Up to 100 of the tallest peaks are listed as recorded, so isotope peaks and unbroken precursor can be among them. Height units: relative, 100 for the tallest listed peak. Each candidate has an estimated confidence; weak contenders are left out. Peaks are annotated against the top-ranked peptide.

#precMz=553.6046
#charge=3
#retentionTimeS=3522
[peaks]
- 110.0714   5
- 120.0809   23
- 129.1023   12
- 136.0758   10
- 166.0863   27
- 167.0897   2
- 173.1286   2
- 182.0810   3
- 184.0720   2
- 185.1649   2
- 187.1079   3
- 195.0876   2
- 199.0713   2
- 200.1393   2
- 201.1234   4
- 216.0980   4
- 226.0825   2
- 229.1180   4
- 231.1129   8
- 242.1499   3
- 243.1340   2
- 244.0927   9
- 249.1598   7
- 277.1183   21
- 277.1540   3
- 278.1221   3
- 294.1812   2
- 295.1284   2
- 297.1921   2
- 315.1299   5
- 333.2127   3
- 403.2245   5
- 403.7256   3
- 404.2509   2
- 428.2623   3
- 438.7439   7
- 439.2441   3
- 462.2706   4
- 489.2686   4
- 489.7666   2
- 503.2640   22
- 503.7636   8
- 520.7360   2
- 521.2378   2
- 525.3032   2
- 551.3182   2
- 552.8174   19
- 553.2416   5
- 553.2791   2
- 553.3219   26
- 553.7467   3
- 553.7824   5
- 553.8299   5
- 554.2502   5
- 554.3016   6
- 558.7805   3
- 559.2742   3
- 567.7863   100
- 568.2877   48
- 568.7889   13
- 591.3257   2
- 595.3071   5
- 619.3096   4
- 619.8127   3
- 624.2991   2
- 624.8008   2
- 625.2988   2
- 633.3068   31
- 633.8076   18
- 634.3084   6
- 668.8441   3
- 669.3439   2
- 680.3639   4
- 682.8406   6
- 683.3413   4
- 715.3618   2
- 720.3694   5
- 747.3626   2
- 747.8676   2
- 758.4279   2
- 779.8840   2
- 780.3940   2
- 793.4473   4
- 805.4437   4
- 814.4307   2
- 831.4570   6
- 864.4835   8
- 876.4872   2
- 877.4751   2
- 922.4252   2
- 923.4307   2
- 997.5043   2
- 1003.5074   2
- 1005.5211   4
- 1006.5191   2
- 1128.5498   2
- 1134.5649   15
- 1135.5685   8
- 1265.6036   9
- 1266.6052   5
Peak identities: y1 +F 166.09, y2 +E 295.13, b2 +HG 195.09, b7 805.44, b7²⁺ 403.22, b8 +A 876.49, b8²⁺ 438.74, b9 +E 1005.52, b9²⁺ 503.26, b10 +E 1134.56, b10²⁺ 567.79, b11 +M 1265.60, b11²⁺ 633.31, b12²⁺ +V 682.84, b13²⁺ +E 747.36, y2-H2O 277.12, b10-H2O²⁺ 558.78, b10-NH3²⁺ 559.27, b11-H2O²⁺ 624.30, VE-CO internal 201.12, VE internal 229.12, Imm-H 110.07, Imm-F 120.08, y1 M+1 167.09, y2-H2O M+1 278.12, b7²⁺ M+1 403.73, b8²⁺ M+1 439.24, b9²⁺ M+1 503.76, b10²⁺ M+1 568.29, b10²⁺ M+2 568.79, b11-H2O²⁺ M+1 624.80, b11-H2O²⁺ M+2 625.30, b11²⁺ M+1 633.81, b11²⁺ M+2 634.31, b12²⁺ M+1 683.34, b13²⁺ M+1 747.87, b9 M+1 1006.52, b10 M+1 1135.57, b11 M+1 1266.61
Ranked matches:
1. HGLRNVQAEEMVEF | secure, 99%
PTMs: none
Matched intensity: 63%
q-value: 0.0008
Source protein: ATP synthase F(1) complex subunit alpha, mitochondrial (ATP5F1A, P25705)
Position in protein: 85-98
Neutral mass: 1657.792 Da
Residues whose order the peaks leave open: H1-G2, L3-Q7
Likely interfering peptide: NEALEFAKSV (2+, m/z 554.29): b2 244.09, b3 315.13, y3 333.21, y4 404.25, y5 551.32, y6 680.36, y7 793.45, y8 864.48

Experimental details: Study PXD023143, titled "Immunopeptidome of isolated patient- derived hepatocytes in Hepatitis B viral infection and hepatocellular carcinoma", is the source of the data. Sample species: Homo sapiens. Sample details: extract: HLA-I bound peptides (immunoprecipitation). Prep note: protease digestion skipped. Acquisition details: instrument Orbitrap Fusion Lumos, fragmentation HCD.